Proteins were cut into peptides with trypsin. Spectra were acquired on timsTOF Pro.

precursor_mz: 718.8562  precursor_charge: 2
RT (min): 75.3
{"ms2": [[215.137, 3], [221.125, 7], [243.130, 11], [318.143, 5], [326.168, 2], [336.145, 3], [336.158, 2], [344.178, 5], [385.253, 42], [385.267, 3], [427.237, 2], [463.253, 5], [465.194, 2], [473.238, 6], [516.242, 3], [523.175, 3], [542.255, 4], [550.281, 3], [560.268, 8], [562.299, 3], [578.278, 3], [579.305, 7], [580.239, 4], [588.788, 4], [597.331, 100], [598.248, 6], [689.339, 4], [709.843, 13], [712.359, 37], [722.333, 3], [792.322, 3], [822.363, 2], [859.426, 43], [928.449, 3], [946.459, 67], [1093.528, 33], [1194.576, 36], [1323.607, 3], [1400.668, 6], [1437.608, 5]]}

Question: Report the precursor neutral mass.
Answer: 1435.698 Da, obtained as 2 × (m/z − 1.00728).

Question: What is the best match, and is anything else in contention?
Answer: LETFSFDPDPLR (confidence 99%)

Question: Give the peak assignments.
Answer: 215.137: a2 | 243.130: b2 | 326.168: b3-H2O | 344.178: b3 | 385.253: y3 | 465.194: internal ETFS | 473.238: b4-H2O | 550.281: a5 | 560.268: b5-H2O | 578.278: b5 | 588.788: y10-H2O^2+ | 597.331: y5 | 709.843: precursor-H2O^2+ | 712.359: y6 | 822.363: b7-H2O | 859.426: y7 | 928.449: y8-H2O | 946.459: y8 | 1093.528: y9 | 1194.576: y10 | 1323.607: y11

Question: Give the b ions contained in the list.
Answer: b2, b3 and b5.

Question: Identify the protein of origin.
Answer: Sodium-coupled monocarboxylate transporter 1 (slc5a8l, A0A6P6PLW8, Carassius auratus), residues 228 to 239 (other genes whose proteins hold it: 11).

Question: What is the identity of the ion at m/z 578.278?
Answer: The m/z 578.278 peak is b5, meaning the first 5 residues (LETFS), charge 1+.

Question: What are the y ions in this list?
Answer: y3, y5, y6, y7, y8, y9, y10 and y11.